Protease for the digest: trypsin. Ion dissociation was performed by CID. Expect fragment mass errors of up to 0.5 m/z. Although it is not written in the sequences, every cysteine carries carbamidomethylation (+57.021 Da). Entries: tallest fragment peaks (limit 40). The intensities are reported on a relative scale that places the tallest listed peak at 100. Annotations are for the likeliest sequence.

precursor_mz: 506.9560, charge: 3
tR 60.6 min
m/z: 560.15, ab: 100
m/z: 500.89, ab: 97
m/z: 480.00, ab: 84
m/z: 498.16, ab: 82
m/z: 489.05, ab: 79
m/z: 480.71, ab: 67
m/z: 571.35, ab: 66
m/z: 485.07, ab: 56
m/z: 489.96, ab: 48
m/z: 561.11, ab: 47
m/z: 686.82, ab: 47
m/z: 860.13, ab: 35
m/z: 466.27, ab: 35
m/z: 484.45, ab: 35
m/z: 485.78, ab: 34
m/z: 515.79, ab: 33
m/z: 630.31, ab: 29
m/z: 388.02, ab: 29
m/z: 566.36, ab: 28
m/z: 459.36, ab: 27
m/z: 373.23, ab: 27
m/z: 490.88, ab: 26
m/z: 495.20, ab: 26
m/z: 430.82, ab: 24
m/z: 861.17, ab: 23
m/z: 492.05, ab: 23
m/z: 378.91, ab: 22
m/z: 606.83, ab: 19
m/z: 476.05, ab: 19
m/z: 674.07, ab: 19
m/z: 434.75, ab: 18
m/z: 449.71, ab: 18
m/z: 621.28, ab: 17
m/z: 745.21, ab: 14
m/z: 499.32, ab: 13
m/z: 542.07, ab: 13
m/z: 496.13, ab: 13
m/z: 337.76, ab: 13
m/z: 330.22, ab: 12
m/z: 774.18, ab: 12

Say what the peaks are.
330.22: y6++; 337.76: b6++; 373.23: b7++; 388.02: y3; 430.82: b8++; 480.71: b9++; 489.05: y4; 500.89: prec-H2O+++; 515.79: b10++; 560.15: y5; 566.36: b11++; 621.28: b12-H2O++; 630.31: b12++; 674.07: b6; 686.82: b13++; 745.21: b7; 774.18: y7

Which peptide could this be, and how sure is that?
KGDLFLADVATQLK
Confidence: 99%
Other candidates: none

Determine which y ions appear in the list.
y3, y4, y5, y6 and y7.